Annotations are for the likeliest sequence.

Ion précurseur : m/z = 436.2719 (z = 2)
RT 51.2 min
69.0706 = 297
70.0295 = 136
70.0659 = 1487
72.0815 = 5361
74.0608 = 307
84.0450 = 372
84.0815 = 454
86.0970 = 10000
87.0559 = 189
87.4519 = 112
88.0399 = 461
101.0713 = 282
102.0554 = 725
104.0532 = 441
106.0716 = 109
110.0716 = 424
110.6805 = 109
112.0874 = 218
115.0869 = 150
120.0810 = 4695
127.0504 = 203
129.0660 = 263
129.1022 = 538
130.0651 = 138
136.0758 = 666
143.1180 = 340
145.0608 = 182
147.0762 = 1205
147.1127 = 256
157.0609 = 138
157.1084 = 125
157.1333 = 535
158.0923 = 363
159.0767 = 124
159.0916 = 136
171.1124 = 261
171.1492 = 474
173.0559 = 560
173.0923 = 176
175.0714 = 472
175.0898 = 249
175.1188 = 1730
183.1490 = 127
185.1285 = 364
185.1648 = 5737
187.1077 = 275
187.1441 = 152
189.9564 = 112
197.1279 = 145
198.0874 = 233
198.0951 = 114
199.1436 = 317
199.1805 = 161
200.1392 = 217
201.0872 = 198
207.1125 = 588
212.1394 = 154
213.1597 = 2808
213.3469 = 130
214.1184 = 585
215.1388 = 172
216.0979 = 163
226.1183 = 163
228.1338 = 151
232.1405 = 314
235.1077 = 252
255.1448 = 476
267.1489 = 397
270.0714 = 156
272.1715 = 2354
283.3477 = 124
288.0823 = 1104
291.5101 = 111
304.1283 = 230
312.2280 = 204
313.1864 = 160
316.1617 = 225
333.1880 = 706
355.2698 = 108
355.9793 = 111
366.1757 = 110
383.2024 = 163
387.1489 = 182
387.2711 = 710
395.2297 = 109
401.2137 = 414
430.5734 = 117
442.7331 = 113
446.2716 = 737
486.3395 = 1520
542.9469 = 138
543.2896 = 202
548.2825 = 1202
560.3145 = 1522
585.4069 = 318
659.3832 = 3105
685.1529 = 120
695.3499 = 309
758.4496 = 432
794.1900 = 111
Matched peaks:
| m/z | ion |
|---|---|
| 86.0970 | imm L/I |
| 185.1648 | a2 |
| 72.0815 | imm V |
| 659.3832 | y6 |
| 213.1597 | b2 |
| 175.1188 | y1 |
| 560.3145 | y5 |
| 446.2716 | y4 |
| 333.1880 | y3 |
| 214.1184 | int. VN |
| 171.1492 | int. VV-CO |
| 758.4496 | y7 |
| 158.0923 | y1-NH3 |
| 199.1436 | int. VV |
| 232.1405 | y2 |
| 74.0608 | imm T |
| 316.1617 | y3-NH3 |
| 112.0874 | imm R-NH3 |
| 200.1392 | int. NL-CO |
| 312.2280 | b3 |
| 543.2896 | y5-NH3 |
| 87.0559 | imm N |
| 215.1388 | int. LT |
| 313.1864 | int. VVN |
| 187.1441 | int. LT-CO |
| 228.1338 | int. NL |
| 197.1279 | int. LT-H2O |
| 157.1084 | y1-H2O |
| 159.0767 | int. TG |
Candidate: IVVNLTGR (prob. 99%)
Modified residues: none; Elemental formula: C38H70N12O11; Monoisotopic mass: 870.5287 Da; Precursor mass error: +0.6 ppm; Cleavages seen: 7 of 7

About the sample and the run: Biological source: Dicentrarchus labrax. Proteins were subjected to digestion with trypsin. Note that the instrument was Q Exactive.